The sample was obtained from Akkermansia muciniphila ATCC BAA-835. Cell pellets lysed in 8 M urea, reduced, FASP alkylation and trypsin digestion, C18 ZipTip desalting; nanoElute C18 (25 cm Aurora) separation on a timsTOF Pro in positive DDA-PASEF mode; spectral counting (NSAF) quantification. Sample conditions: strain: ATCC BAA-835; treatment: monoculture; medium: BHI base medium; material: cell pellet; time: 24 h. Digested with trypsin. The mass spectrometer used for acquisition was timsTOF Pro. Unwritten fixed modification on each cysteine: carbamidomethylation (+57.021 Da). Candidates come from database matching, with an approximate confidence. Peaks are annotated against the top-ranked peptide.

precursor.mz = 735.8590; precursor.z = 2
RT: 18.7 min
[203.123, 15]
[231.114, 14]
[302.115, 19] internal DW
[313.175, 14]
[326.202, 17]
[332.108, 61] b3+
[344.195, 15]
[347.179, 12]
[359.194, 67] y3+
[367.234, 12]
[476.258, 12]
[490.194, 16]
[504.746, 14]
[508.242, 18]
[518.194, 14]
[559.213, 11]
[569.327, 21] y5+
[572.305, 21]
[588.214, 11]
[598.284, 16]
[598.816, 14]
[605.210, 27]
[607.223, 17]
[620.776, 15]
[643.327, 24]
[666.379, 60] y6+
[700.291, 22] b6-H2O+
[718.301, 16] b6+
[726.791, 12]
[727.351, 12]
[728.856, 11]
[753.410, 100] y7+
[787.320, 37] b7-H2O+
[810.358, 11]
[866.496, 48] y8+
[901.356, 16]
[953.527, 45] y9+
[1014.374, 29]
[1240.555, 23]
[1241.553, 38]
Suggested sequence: SEDWSISPPLPDK
Match confidence: firm
Modified residues: none; Molecular formula: C66H99N15O23; Calculated mass: 1469.7038 Da; Precursor mass error: -0.3 ppm; Share of listed intensity explained: 51%; From protein: Class II aldolase/adducin family protein (Amuc_1829, B2UN36); Location: 2-14; Residues whose order the peaks leave open: S1-D3, P9-L10, P11-K13